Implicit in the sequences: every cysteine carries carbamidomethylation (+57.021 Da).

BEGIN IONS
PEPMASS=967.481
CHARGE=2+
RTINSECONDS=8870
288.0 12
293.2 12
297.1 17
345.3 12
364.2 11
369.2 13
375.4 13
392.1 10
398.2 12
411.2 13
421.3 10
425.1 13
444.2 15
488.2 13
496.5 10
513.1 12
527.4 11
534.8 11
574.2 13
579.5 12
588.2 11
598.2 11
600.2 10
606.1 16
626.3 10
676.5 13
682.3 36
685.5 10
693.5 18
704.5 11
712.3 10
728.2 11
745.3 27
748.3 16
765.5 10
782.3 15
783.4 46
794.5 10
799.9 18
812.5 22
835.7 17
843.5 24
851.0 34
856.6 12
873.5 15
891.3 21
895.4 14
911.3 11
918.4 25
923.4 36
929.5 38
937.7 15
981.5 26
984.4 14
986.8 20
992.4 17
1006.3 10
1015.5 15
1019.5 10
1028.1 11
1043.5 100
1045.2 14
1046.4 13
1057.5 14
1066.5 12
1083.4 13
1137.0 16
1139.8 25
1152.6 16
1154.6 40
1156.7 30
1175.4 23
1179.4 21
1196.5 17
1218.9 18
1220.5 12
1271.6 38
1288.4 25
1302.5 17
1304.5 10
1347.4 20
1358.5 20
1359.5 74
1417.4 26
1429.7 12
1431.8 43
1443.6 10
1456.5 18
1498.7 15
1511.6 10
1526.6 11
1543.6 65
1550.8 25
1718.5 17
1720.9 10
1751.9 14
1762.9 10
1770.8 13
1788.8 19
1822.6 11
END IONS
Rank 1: YAGVNASDLNFTNGSYLK
Probability correct: 0.90
Also possible: nothing close
PTMs: none
Share of listed intensity explained: 22%
Fragment assignments: 488.2 b5-NH3, 782.3 y7, 891.3 b9, 911.3 y8-H2O, 929.5 y8, 1043.5 y9, 1152.6 b11, 1156.7 y10, 1271.6 y11, 1358.5 y12, 1429.7 y13, 1511.6 b15, 1526.6 y14-NH3, 1543.6 y14, 1770.8 y17 or b17-NH3

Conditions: The biological source of the sample is Leishmania donovani. Experimental condition: strain: HU3; material: promastigote cells; time: mid-logarithmic growth phase; medium: RPMI with 10% fetal bovine serum and hemin. Proteins were cut into peptides with trypsin. Data acquired on LTQ Orbitrap Velos. Fragment m/z values are accurate only to about 0.5.